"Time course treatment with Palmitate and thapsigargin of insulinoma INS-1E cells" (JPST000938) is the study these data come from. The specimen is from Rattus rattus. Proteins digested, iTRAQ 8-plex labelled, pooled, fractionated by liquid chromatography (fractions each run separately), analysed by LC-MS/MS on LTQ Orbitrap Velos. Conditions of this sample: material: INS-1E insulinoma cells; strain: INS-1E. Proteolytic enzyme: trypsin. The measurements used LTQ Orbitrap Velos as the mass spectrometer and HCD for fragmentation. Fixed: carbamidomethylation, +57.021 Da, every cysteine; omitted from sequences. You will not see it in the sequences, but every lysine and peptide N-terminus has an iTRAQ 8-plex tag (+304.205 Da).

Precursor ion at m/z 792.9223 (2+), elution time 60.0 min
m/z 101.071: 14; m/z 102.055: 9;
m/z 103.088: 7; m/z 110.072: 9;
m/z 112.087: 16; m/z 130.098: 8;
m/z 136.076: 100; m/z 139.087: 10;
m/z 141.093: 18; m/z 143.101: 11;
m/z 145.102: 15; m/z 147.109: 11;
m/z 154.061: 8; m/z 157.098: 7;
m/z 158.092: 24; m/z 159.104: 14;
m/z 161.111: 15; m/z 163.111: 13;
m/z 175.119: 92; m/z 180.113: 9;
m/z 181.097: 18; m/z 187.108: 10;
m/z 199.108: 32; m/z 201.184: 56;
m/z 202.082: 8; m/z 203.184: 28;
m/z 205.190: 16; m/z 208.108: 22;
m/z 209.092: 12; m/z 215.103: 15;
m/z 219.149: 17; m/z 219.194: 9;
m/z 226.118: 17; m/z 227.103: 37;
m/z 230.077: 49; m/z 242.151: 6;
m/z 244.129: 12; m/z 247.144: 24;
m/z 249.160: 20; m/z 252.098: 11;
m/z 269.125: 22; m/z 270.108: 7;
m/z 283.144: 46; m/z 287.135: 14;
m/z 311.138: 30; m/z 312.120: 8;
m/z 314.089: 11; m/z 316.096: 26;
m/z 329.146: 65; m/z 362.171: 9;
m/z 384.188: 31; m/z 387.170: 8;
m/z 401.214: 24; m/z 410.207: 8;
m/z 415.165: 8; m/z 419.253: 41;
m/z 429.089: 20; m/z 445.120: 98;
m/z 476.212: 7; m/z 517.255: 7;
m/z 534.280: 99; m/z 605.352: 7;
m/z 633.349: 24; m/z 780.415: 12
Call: NDVFYLQPER
Confidence: 90%
Mods: only the fixed ones; Formula: C65[13C]7H109N18[15N]O21; Error: +3.1 ppm; Bond coverage: 6 of 9; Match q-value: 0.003; Source protein: Zinc finger MYM-type containing 3 (Zmym3, A0A8I6A895); Location: 1316-1325; Measured neutral mass: 1583.830 Da
Interpreted peaks:
Q immonium 101.07
E immonium 102.06
R-NH3 immonium 112.09
Y immonium 136.08
y(1)-NH3+ 158.09
y(1)+ 175.12
y(2)-NH3+ 287.14
DVF internal 362.17
y(3)-NH3+ 384.19
y(3)+ 401.21
VFY internal 410.21
b(1)+ 419.25
b(2)-NH3+ 517.26
b(2)+ 534.28
a(3)+ 605.35
b(3)+ 633.35
b(4)+ 780.42